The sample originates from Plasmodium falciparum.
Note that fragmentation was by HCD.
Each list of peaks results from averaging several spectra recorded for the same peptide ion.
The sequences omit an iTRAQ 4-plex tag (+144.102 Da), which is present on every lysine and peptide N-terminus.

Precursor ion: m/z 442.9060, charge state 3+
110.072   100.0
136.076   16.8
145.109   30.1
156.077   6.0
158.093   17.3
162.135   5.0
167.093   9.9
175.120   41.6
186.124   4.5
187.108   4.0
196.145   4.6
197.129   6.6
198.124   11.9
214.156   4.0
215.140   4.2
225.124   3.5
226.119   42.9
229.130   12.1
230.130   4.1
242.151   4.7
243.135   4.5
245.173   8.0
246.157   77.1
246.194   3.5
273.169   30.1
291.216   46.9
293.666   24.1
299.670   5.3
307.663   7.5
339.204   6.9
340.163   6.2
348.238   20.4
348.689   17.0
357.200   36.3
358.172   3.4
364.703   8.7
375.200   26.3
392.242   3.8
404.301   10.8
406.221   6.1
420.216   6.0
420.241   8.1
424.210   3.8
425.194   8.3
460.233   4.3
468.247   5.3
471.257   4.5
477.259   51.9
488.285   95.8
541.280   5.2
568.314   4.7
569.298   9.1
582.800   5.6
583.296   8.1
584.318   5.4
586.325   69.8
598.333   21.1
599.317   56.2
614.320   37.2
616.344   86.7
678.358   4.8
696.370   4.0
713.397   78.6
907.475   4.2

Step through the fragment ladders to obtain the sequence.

Since the precursor at m/z 442.9060 has charge 3+, its neutral mass is 1325.696 Da.

Reading from the C-terminal end, the y series starts at water plus a proton (19.018):
y1 175.120: +156.102 = R
y2 246.157: +71.037 = A
y3 375.200: +129.043 = E
y4 488.285: +113.085 = L/I
y5 616.344: +128.059 = Q
y6 713.397: +97.053 = P
y8 907.475: +194.078 = tentatively G + H, order unknown
MH+ exceeds the last y ion by 419.23, corresponding to tentatively F + Q, after taking off the terminal +144.10, order unknown

b ladder (N-terminus first), start = proton (1.007):
b1 273.169: +272.162 = Q with the terminal +144.10
b2 420.241: +147.072 = F
b3 477.259: +57.018 = G
b4 614.320: +137.061 = H

The matching sequence is QFGHPQIEAR, which has a calculated mass of 1325.696 Da. Note that the steps do not separate L from I.

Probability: 99%
Ion assignments:
immonium H: 110.072
intact tag: 145.109
y1-NH3+: 158.093
y1+: 175.120
internal PQ-CO: 198.124
internal QI-CO: 214.156
internal IE-CO: 215.140
internal IE-H2O: 225.124
internal PQ: 226.119
y2-NH3+: 229.130
y2-NH3+ isotope: 230.130
internal QI: 242.151
internal IE: 243.135
a1+: 245.173
y2+: 246.157
b1+: 273.169
y5-H2O++: 299.670
b4++: 307.663
internal PQI: 339.204
y6-NH3++: 348.689
y6++: 357.200
y3-NH3+: 358.172
y3+: 375.200
a2+: 392.242
b6++: 420.216
b2+: 420.241
b3-NH3+: 460.233
b7-NH3++: 468.247
y4-NH3+: 471.257
b3+: 477.259
y4+: 488.285
b8++: 541.280
a4+: 586.325
y5-H2O+: 598.333
y5-NH3+: 599.317
b4+: 614.320
y5+: 616.344
y6-NH3+: 696.370
y6+: 713.397
y8+: 907.475